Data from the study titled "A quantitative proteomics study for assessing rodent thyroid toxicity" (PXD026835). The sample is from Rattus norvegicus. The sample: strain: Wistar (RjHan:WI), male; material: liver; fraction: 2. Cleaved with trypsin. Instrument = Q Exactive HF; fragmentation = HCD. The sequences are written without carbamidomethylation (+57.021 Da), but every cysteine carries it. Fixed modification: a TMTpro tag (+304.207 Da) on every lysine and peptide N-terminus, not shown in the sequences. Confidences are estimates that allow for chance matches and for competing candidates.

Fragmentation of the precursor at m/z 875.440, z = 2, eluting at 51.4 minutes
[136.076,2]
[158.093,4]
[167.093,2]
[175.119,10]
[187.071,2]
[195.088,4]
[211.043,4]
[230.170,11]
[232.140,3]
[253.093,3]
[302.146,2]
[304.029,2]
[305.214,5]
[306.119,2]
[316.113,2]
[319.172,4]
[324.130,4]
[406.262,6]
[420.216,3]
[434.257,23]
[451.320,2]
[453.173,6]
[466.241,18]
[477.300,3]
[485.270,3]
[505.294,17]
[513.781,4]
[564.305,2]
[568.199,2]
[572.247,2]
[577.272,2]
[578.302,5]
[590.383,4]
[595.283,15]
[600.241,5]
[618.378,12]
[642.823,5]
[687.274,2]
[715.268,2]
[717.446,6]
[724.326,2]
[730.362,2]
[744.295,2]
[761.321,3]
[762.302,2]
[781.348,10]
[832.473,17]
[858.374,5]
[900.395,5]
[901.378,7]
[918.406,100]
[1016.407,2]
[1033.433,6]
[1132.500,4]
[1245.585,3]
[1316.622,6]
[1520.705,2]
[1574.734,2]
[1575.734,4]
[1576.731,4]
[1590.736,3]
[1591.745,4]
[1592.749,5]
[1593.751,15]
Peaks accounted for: 175.119 (y1 +R), 232.140 (y2 +G), 319.172 (y3 +S), 466.241 (y4 +F), 595.283 (y5 +E), 724.326 (y6 +E), 781.348 (y7 +G), 918.406 (y8 +H), 1033.433 (y9 +D), 1132.500 (y10 +V), 1245.585 (y11 +L), 1316.622 (y12 +A), 434.257 (b1 +E), 505.294 (b2 +A), 618.378 (b3 +L), 717.446 (b4 +V), 832.473 (b5 +D), 485.270 (b6^2 +H), 513.781 (b7^2 +G), 578.302 (b8^2 +E), 642.823 (b9^2 +E), 158.093 (y1-17), 302.146 (y3-17), 577.272 (y5-18), 900.395 (y8-18), 901.378 (y8-17), 1016.407 (y9-17), 406.262 (a1), 477.300 (a2), 590.383 (a3), 167.093 (internal HG-28), 187.071 (internal GE), 195.088 (internal HG), 253.093 (internal DH), 306.119 (internal HGE-18), 316.113 (internal GEE), 324.130 (internal HGE), 453.173 (internal HGEE), 305.214 (whole tag)
Rank 1: EALVDHGEEFSGR
Confidence: 99%
Modified residues: only the fixed ones; Molecular formula: C69[13C]7H117N19[15N]2O26; Intensity explained: 79%; Bonds covered: 12 of 12; Protein: Cytochrome P450 2C13, male-specific (Cyp2c13, P20814); Location: 85-97; Organism: Rattus norvegicus; Precursor neutral mass: 1748.865 Da; Stretches of unproven order: none